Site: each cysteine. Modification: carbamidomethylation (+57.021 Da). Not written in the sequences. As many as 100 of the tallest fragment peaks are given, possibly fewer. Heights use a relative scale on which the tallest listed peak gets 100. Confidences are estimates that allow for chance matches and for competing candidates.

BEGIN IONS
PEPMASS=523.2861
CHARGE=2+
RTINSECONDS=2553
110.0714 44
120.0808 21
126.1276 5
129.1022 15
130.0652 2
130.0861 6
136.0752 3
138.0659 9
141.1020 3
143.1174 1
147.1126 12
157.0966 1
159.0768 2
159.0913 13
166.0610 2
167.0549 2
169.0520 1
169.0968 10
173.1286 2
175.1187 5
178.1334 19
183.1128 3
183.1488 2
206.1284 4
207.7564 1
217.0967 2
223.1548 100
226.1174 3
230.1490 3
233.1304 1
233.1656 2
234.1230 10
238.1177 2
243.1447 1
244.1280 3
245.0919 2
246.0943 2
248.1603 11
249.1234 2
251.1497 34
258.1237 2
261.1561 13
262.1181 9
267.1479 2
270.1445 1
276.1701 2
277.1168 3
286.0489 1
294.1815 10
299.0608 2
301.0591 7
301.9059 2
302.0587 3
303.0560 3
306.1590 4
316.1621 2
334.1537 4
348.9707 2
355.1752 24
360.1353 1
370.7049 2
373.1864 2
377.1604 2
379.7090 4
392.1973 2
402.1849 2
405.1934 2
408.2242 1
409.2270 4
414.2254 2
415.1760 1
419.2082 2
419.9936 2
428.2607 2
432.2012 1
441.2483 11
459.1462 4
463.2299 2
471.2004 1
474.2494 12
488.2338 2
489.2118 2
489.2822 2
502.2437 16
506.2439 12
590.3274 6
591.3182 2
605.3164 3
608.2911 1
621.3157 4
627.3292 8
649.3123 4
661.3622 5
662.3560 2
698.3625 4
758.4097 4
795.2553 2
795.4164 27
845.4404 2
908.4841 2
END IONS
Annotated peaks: y1 +K 147.1126; y2 +F 294.1815; y3 +F 441.2483; y4 +W 627.3292; y5 +A 698.3625; y6 +P 795.4164; b2 +HI 251.1497; b5 +PAW 605.3164; y1-H2O 129.1022; y1-NH3 130.0861; y2-H2O 276.1701; a2 223.1548; int(PA-CO) 141.1020; int(PA) 169.0968; int(AW) 258.1237; int(WF-CO) 306.1590; int(WF) 334.1537; int(PAW) 355.1752; int(AWF) 405.1934; int(PAWF) 502.2437; int(PAWFF) 649.3123; immonium H 110.0714; immonium F 120.0808; immonium W 159.0913
Candidate: HIPAWFFK (very high)
Mods: none; Chemical formula: C55H72N12O9; Error: +3.0 ppm; Bonds covered: 6 of 7; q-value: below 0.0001; Measured neutral mass: 1044.558 Da

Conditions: Protease used: trypsin. Instrument: Q Exactive, HCD.